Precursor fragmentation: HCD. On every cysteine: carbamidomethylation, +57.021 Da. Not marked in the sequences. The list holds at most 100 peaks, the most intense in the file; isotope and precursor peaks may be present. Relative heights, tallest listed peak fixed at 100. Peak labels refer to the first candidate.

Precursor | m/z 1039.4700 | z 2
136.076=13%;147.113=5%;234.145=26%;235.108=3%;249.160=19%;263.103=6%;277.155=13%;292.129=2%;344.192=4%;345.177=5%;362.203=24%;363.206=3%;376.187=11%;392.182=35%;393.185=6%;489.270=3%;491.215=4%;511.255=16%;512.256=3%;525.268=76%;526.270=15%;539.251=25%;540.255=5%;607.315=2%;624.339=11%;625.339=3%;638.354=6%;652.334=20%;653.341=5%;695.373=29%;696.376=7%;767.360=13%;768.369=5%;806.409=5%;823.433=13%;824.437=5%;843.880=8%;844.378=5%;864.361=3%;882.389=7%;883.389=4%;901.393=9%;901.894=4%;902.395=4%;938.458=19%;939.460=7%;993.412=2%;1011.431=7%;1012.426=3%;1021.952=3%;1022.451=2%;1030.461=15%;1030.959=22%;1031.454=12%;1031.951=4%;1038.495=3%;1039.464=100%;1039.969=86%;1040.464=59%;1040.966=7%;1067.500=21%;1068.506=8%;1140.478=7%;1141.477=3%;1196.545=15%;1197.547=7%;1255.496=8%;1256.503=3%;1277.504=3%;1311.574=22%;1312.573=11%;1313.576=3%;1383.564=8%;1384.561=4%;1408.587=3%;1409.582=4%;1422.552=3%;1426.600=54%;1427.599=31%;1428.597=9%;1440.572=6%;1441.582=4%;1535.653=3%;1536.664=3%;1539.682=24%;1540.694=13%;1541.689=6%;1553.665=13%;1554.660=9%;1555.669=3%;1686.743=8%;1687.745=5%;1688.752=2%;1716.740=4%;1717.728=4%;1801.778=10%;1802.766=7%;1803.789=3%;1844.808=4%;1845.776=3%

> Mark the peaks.
147.11 = y1 +K, 234.15 = y2 +S, 362.20 = y3 +Q, 525.27 = y4 +Y, 638.35 = y5 +I, 695.37 = y6 +G, 823.43 = y7 +Q, 938.46 = y8 +D, 1067.50 = y9 +E, 1196.55 = y10 +E, 1311.57 = y11 +D, 1426.60 = y12 +D, 1539.68 = y13 +L, 1686.74 = y14 +F, 843.88 = y14^2+, 1801.78 = y15 +D, 901.39 = y15^2+, 277.16 = b2 +YL, 392.18 = b3 +D, 539.25 = b4 +F, 652.33 = b5 +L, 767.36 = b6 +D, 882.39 = b7 +D, 1011.43 = b8 +E, 1140.48 = b9 +E, 1255.50 = b10 +D, 1383.56 = b11 +Q, 1440.57 = b12 +G, 1553.67 = b13 +I, 1716.74 = b14 +Y, 344.19 = y3-18, 345.18 = y3-17, 806.41 = y7-17, 1408.59 = y12-18, 1409.58 = y12-17, 993.41 = b8-18, 1535.65 = b13-18, 249.16 = a2, 511.26 = a4, 624.34 = a5, 1030.46 = p-18^2+, 1030.96 = p-17^2+, 1039.46 = p^2+, 235.11 = internal-DF-28, 263.10 = internal-DF, 292.13 = internal-YQ, 376.19 = internal-LDF, 489.27 = internal-LDFL, 491.22 = internal-DFLD, 136.08 = imm(Y), 363.21 = y3 13C, 393.19 = b3 13C, 512.26 = a4 13C, 526.27 = y4 13C, 540.26 = b4 13C, 625.34 = a5 13C, 653.34 = b5 13C, 696.38 = y6 13C, 768.37 = b6 13C, 824.44 = y7 13C, 844.38 = y14^2+ 13C, 883.39 = b7 13C, 901.89 = y15^2+ 13C, 902.40 = y15^2+ 13C2, 939.46 = y8 13C, 1012.43 = b8 13C, 1031.45 = p-17^2+ 13C, 1031.95 = p-17^2+ 13C2, 1039.97 = p^2+ 13C, 1040.46 = p^2+ 13C2, 1040.97 = p^2+ 13C3, 1068.51 = y9 13C, 1141.48 = b9 13C, 1197.55 = y10 13C, 1256.50 = b10 13C, 1312.57 = y11 13C, 1313.58 = y11 13C2, 1384.56 = b11 13C, 1427.60 = y12 13C, 1428.60 = y12 13C2, 1441.58 = b12 13C, 1536.66 = b13-18 13C, 1540.69 = y13 13C, 1541.69 = y13 13C2, 1554.66 = b13 13C, 1555.67 = b13 13C2, 1687.75 = y14 13C, 1688.75 = y14 13C2

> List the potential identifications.
YLDFLDDEEDQGIYQSK 0.99